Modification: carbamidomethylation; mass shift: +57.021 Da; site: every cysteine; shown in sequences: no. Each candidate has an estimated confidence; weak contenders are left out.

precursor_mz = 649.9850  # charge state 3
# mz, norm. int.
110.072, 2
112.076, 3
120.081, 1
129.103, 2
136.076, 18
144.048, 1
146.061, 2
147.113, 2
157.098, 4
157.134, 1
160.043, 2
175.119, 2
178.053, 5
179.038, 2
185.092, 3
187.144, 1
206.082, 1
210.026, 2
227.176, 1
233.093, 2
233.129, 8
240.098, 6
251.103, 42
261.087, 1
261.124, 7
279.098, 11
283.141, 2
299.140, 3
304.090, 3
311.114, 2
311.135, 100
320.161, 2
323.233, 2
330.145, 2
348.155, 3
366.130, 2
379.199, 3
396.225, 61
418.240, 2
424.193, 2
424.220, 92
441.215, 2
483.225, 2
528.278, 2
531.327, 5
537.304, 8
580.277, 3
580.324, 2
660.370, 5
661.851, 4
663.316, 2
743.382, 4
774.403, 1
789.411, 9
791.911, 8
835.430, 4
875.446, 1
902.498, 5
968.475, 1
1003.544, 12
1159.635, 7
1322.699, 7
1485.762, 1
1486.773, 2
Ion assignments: 129.103 = y1-H2O; 136.076 = immonium Y; 147.113 = y1; 251.103 = a2; 261.087 = b2-H2O; 279.098 = b2; 330.145 = int. YSP-H2O; 348.155 = int. YSP; 366.130 = b3; 418.240 = y3; 483.225 = int. YYK(fo); 528.278 = y12+++; 531.327 = y4; 580.277 = int. PYYK(fo); 580.324 = y9++; 660.370 = y5; 661.851 = y10++; 743.382 = y11++; 789.411 = y6; 791.911 = y12++; 835.430 = y13++; 902.498 = y7; 1003.544 = y8; 1159.635 = y9; 1322.699 = y10; 1485.762 = y11
Best candidate: DYSPYYK(fo)TIEELRDK - highly likely, 90%
Modified residues: formylation on K7 | Formula: C88H130N20O30 | Precursor mass error: +3.6 ppm | Matched intensity: 32% | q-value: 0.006

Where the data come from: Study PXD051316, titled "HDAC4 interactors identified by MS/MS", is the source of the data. Taxonomy: Homo sapiens. The protein sample was treated with trypsin for digestion. The fragmentation method was HCD.